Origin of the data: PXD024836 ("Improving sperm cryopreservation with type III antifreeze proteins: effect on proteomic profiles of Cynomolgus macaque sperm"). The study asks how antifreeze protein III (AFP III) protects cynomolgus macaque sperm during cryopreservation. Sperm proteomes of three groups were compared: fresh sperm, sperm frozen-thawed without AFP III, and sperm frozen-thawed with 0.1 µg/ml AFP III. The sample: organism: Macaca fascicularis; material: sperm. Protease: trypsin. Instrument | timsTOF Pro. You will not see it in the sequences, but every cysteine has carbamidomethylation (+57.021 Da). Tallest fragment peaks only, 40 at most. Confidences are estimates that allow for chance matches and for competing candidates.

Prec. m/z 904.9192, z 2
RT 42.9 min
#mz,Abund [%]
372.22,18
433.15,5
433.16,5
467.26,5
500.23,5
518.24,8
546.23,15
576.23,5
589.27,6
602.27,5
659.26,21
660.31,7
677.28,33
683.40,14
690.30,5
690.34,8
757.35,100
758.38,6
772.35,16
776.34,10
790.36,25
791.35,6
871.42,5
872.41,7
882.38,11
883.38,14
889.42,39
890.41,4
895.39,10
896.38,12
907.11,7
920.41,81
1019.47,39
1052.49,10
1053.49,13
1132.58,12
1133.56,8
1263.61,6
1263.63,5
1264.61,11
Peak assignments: 589.27 (y5); 660.31 (y6); 757.35 (y7); 920.41 (y8); 1019.47 (y9); 1132.58 (y10); 1263.61 (y11); 433.15 (b4); 546.23 (b5); 677.28 (b6); 790.36 (b7); 889.42 (b8); 1052.49 (b9); 659.26 (b6-H2O); 772.35 (b7-H2O); 871.42 (b8-H2O); 1053.49 (b9 M+1)
Sequence: TSEDIMLVYPAGDQNR
Certainty: 99%
Other contenders: nothing close
Modifications: none
Molecular formula: C76H121N21O28S
Monoisotopic mass: 1807.8411 Da
Precursor mass error: -9.5 ppm
Intensity explained: 69%
Cleavages seen: 8 of 15
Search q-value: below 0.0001
Measured neutral mass: 1807.824 Da
Stretches of unproven order: T1-D4, G12-R16